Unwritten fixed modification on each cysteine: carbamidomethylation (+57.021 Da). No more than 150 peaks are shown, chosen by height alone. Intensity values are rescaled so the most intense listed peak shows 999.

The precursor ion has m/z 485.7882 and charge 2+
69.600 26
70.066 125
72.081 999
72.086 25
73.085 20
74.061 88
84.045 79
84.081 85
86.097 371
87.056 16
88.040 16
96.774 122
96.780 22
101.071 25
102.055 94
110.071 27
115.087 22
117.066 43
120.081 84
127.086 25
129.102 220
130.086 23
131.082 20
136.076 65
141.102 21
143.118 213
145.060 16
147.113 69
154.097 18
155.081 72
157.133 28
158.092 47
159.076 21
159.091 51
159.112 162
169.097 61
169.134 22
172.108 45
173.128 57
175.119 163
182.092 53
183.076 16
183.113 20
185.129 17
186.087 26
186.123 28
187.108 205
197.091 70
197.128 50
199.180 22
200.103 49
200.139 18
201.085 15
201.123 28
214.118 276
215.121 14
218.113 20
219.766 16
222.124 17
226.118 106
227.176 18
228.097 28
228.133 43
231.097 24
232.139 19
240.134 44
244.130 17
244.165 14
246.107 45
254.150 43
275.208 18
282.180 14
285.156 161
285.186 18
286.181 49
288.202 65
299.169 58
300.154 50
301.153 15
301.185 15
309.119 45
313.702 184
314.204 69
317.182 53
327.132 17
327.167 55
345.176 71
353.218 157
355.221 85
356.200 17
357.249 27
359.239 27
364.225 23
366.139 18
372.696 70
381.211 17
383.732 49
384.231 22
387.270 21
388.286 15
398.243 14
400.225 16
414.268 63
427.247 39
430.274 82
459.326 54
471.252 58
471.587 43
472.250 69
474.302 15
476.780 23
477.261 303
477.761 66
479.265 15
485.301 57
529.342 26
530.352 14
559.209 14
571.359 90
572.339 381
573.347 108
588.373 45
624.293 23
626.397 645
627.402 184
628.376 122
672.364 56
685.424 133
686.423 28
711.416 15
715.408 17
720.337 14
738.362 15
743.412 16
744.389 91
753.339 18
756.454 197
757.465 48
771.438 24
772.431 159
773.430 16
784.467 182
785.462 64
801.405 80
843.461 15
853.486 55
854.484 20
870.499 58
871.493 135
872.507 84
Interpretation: VSGTPVAALR [99%]
Modified residues: none
Molecular formula: C42H75N13O13
Theoretical neutral mass: 969.5607 Da
Precursor mass error: +1.2 ppm
Matched intensity: 44%
Bonds covered: 9 of 9
Neutral mass: 969.562 Da
Cleavage: one end was not made by the enzyme
Fragment assignments: 70.07: imm. P | 72.08: imm. V | 73.09: imm. V 13C | 74.06: imm. T | 86.10: imm. L/I | 117.07: int. SG-CO | 131.08: int. GT-CO | 145.06: int. SG | 157.13: int. AL-CO | 158.09: y1-NH3 | 159.08: int. GT | 159.11: a2 | 169.10: b2-H2O | 169.13: int. PV-CO | 175.12: y1 | 185.13: int. AL | 187.11: b2 | 197.13: int. PV | 226.12: b3-H2O | 228.10: int. SGT-H2O | 244.13: b3 | 246.11: int. SGT | 288.20: y2 | 313.70: y6(2+) | 314.20: y6(2+) 13C | 317.18: a4 | 327.17: b4-H2O | 345.18: b4 | 355.22: y7-H2O(2+) | 359.24: y3 | 364.23: y7(2+) | 383.73: y8-H2O(2+) | 384.23: y8-H2O(2+) 13C | 427.25: y9-H2O(2+) | 430.27: y4 | 476.78: prec-H2O(2+) | 529.34: y5 | 626.40: y6 | 627.40: y6 13C | 784.47: y8 | 853.49: y9-H2O | 854.48: y9-H2O 13C | 871.49: y9

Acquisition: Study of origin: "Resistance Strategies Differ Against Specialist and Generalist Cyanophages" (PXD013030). Experimental condition: organism: Synechococcus; treatment: cyanophage infection. The sample was digested using trypsin. Fragmentation was carried out by HCD, with Q Exactive as the instrument.